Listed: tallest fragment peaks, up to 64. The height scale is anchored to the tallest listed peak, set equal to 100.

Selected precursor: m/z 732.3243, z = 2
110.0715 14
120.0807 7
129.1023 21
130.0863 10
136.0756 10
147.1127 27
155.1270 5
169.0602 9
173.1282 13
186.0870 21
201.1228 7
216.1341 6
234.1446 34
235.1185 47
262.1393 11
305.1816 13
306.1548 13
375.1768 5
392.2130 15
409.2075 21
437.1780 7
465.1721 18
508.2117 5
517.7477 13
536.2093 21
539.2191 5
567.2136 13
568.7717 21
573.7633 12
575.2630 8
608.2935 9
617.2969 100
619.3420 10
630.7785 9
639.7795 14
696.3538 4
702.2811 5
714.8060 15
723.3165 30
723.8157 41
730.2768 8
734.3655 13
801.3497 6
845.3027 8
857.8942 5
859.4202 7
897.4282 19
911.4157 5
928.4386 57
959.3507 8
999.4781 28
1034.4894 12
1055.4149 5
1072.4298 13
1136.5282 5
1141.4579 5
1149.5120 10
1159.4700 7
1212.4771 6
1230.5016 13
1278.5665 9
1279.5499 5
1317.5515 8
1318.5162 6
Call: GQEDHYN[Deamidated]NLSASK
P(correct): 99%
Modifications: deamidation on N7
Formula: C60H90N18O25
Calculated monoisotopic mass: 1462.6325 Da
Mass error: +1.1 ppm
Share of listed intensity explained: 52%
Cleavages seen: 11 of 12
Protein's organism: Homo sapiens
Measured neutral mass: 1462.634 Da
Stretches of unproven order: G1-Q2
Peak identities:
110.0715 imm. H
129.1023 y1-H2O
130.0863 y1-NH3
136.0756 imm. Y
147.1127 y1
169.0602 b2-NH3
173.1282 LS-CO internal
186.0870 b2
201.1228 LS internal
216.1341 y2-H2O
234.1446 y2
305.1816 y3
392.2130 y4
517.7477 y9²⁺
539.2191 a5
567.2136 b5
575.2630 y10²⁺
619.3420 y6
630.7785 y11-H2O²⁺
639.7795 y11²⁺
702.2811 a6
723.3165 parent-H2O²⁺
723.8157 parent-NH3²⁺
730.2768 b6
734.3655 y7
845.3027 b7
897.4282 y8
959.3507 b8
1034.4894 y9
1055.4149 b9-NH3
1072.4298 b9
1141.4579 b10-H2O
1149.5120 y10
1159.4700 b10
1212.4771 b11-H2O
1230.5016 b11
1278.5665 y11

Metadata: The sample was taken from Homo sapiens. Precursors were fragmented using HCD.